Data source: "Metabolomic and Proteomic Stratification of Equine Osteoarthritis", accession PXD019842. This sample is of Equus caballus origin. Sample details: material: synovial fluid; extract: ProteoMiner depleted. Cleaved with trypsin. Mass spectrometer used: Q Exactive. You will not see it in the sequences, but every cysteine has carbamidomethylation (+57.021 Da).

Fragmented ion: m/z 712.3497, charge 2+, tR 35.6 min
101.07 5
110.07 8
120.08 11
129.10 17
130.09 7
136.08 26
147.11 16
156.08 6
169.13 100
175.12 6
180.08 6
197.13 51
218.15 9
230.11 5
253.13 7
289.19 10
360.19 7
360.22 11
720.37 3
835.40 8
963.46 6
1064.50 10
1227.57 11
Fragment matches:
m/z 147.11: y1 +K
m/z 218.15: y2 +A
m/z 289.19: y3 +A
m/z 360.22: y4 +A
m/z 720.37: y7 +CSL
m/z 835.40: y8 +D
m/z 963.46: y9 +Q
m/z 1064.50: y10 +T
m/z 1227.57: y11 +Y
m/z 197.13: b2 +PV
m/z 360.19: b3 +Y
m/z 129.10: y1-H2O
m/z 130.09: y1-NH3
m/z 169.13: a2
m/z 230.11: TQ internal
m/z 101.07: Imm-Q
m/z 136.08: Imm-Y
Candidates, best first:
1. PVYTQDCSLAAAK 0.99
Mods: only the fixed ones; Formula: C61H98N16O21S; Error: +2.5 ppm; Cleavages seen: 9 of 12; Neutral mass: 1422.685 Da